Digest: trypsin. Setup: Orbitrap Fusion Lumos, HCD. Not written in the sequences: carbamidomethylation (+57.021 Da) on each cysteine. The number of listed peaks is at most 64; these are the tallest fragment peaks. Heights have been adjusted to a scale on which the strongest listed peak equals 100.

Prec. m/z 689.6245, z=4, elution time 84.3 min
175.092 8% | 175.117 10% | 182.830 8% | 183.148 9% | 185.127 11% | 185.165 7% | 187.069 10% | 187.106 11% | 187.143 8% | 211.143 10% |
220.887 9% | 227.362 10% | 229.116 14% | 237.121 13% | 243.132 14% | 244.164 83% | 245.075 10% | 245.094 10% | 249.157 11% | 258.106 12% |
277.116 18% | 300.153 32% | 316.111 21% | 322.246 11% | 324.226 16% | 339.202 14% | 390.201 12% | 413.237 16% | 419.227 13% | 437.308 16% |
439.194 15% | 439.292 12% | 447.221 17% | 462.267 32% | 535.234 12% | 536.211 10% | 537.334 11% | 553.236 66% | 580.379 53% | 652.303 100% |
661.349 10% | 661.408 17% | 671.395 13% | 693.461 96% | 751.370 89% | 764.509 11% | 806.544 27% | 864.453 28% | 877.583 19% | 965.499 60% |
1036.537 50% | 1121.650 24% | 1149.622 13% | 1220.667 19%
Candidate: AGKPLLIIAEDVEGEALATLVVNTM(+31.99)R - 0.85
Chemical formula: C120H207N31O40S | Calculated mass: 2754.4837 Da | Measured neutral mass: 2754.469 Da
Interpreted peaks: y1 (175.117) | int PL-CO (183.148) | int IA (185.127) | int EG (187.069) | int PL (211.143) | int VE (229.116) | int ED (245.075) | int GEA (258.106) | int AED (316.111) | int PLL (324.226) | int PLLI (437.308) | y3 (439.194) | b9++ (439.292) | y4-NH3 (536.211) | y4 (553.236) | b6 (580.379) | y5 (652.303) | b7 (693.461) | y6 (751.370) | b8 (806.544) | y7 (864.453) | b9 (877.583) | y8 (965.499) | y9 (1036.537) | b11 (1121.650) | y10 (1149.622) | y11 (1220.667)